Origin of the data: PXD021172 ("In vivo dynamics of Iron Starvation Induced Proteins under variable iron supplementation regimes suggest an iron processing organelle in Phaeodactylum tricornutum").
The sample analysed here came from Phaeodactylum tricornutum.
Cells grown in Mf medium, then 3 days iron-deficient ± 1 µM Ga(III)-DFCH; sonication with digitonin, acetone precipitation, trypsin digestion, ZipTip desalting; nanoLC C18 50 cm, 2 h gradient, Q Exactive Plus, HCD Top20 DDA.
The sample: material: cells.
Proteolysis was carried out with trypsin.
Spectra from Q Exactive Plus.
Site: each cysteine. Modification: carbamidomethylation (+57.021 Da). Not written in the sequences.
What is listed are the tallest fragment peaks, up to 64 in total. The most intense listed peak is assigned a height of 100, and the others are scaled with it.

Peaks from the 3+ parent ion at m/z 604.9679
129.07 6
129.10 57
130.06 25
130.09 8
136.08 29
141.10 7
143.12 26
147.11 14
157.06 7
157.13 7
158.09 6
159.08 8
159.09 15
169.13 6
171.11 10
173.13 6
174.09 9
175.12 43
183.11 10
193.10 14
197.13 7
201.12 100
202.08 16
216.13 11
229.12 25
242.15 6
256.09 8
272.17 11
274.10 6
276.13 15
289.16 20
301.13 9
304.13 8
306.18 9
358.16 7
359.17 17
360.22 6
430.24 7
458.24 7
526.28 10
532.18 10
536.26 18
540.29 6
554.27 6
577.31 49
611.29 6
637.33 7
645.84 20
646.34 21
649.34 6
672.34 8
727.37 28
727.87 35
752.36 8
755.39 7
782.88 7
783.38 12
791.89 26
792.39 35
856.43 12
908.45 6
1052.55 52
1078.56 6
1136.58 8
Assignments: 158.09 is y(1)-NH3, 174.09 is a(2), 175.12 is y(1), 202.08 is b(2), 256.09 is b(3)-NH3, 540.29 is y(4), 727.37 is y(13)++, 727.87 is y(13)++ M+1, 755.39 is y(6), 856.43 is y(7), 1052.55 is y(9)
Matches:
- NSASDASKPVTNTFFAR 0.90
Modified residues: none
Intensity explained: 22%
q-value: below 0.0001
Protein's organism: Phaeodactylum tricornutum
Precursor neutral mass: 1811.882 Da
Residues the ladder does not order: N1-S2, A3-S4, D5-K8, P9-V10, N12-T13, F14-A16